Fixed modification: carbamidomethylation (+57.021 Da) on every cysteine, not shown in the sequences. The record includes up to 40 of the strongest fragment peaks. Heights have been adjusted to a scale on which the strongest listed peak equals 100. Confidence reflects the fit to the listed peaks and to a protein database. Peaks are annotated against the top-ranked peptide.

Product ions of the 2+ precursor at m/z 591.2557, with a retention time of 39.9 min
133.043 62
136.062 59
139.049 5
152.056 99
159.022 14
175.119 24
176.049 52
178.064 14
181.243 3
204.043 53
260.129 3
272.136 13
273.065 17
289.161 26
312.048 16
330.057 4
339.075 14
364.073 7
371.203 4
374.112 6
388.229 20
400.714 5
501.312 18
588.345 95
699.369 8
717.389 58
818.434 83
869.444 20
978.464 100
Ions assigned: none
Shortlist: no peptide assigned
Observed mass: 1180.497 Da

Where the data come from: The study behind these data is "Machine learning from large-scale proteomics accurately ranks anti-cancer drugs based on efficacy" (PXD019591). organism=Homo sapiens. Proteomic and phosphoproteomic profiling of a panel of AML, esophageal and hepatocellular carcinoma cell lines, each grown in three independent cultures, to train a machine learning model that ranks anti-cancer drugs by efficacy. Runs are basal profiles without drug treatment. Experimental condition: material: cancer cell line. The sample was digested using trypsin. Instrument = Q Exactive Plus.